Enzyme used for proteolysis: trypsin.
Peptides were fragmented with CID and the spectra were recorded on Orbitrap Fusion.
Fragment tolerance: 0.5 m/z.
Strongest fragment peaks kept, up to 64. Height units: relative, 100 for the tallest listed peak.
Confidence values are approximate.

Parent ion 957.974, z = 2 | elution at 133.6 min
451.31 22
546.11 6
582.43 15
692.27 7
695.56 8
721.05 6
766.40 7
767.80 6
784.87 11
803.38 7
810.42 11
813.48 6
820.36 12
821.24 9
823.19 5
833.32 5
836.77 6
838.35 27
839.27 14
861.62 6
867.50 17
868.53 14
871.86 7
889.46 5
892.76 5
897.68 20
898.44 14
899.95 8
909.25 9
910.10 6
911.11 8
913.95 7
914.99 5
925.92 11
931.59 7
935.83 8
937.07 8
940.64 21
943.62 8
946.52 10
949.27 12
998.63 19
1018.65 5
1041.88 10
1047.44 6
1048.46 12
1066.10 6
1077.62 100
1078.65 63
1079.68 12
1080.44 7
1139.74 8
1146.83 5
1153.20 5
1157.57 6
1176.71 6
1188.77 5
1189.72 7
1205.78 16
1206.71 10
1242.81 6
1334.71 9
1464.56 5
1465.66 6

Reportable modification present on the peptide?
Yes, it is modified: carbamidomethylation on C2 and a TMTpro tag on K14.

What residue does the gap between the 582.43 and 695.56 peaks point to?
The residue matching the gap of 113.13 is leucine or isoleucine (L/I), residue mass 113.08.

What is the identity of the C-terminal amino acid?
The residue is lysine (K).

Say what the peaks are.
mz,ion
451.31,y1
582.43,y2
692.27,b6-H2O
695.56,y3
784.87,y11 2+
810.42,y4
820.36,b7-H2O
838.35,b7
839.27,b7 13C
867.50,y5
949.27,precursor-H2O 2+
1048.46,b9
1077.62,y7
1078.65,y7 13C
1188.77,y8-NH3
1205.78,y8
1206.71,y8 13C
1334.71,y9-H2O
1464.56,b13

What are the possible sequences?
AC[Carbamidomethyl]DESFQPLGDIMK[TMTpro] - near certain

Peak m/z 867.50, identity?
The ion observed at m/z 867.50 is y5. It represents the last 5 residues (GDIMK), charge 1+.

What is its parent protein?
GRB10-interacting GYF protein 2 (GIGYF2, Q6Y7W6), residues 572 to 585.